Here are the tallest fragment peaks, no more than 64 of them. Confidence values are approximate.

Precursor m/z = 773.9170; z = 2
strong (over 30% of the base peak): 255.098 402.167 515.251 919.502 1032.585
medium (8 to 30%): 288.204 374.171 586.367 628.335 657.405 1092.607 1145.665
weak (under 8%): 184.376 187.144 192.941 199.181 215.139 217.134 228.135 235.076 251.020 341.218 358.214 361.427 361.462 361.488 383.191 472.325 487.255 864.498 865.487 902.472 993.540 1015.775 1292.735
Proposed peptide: (+27.99)-EPFLLFDANAILR (probable)
Modified residues: formylation on the N-terminus
Elemental formula: C73H111N17O20
Matched intensity: 82%
Bond coverage: 8 of 12
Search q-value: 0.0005
From protein: Methionine--tRNA ligase, cytoplasmic (MES1, P00958)
Residues: 54-66
Observed mass: 1545.819 Da
Ions assigned: 288.204 = y2; 472.325 = y4; 586.367 = y5; 657.405 = y6; 919.502 = y8; 1032.585 = y9; 1145.665 = y10; 1292.735 = y11; 255.098 = b2; 402.167 = b3; 515.251 = b4; 628.335 = b5; 902.472 = y8-NH3; 374.171 = a3; 487.255 = a4; 358.214 = internal PFL

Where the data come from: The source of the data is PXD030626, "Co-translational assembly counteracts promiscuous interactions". The sample was prepared from Saccharomyces cerevisiae. Conditions of this sample: material: affinity pull-down eluate. Cleavage enzyme: trypsin. The peptides were measured on Orbitrap Fusion Lumos. Processing: isotope clusters collapsed and converted to charge 1; other peaks left as measured.